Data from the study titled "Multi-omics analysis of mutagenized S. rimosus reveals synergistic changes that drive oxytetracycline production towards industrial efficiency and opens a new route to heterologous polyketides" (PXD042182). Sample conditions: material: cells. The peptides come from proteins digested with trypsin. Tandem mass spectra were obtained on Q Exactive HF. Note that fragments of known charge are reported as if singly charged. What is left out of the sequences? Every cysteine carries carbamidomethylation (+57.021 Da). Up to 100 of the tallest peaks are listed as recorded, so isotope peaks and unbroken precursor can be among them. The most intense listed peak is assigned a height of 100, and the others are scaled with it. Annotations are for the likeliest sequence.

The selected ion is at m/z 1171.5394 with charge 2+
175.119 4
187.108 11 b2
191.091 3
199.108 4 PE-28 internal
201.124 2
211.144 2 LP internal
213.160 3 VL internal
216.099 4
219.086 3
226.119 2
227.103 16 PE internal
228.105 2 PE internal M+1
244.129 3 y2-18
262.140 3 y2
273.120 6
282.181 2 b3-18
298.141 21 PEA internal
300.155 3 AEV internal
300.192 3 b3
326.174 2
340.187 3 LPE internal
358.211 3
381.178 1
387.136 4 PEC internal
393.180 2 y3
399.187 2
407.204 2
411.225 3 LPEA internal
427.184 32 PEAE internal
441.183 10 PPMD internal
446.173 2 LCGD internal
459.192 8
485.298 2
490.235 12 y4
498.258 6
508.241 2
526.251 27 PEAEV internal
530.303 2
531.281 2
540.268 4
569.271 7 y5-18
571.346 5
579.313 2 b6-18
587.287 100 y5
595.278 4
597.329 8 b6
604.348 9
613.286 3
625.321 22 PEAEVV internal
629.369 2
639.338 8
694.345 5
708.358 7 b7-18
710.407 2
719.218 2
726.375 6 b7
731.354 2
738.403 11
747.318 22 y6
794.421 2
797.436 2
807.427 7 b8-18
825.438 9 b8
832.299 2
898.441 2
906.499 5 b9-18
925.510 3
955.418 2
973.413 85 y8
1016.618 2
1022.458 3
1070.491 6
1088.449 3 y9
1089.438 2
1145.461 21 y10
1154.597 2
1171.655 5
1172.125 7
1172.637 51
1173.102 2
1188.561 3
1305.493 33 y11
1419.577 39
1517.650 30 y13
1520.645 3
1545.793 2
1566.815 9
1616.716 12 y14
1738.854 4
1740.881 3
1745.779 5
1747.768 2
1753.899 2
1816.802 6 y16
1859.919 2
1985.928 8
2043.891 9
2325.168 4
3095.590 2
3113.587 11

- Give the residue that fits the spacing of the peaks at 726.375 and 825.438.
  Subtraction gives 99.063, which matches the residue mass of valine (V) (99.068).

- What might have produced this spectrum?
  SVLPEAEVVLCGDPECPPMDK
How sure: secure, 99%

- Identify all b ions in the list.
  b2, b3, b6, b7 and b8.

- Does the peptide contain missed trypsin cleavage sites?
  None were missed.

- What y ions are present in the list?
  y2, y3, y4, y5, y6, y8, y9, y10, y11, y13, y14 and y16.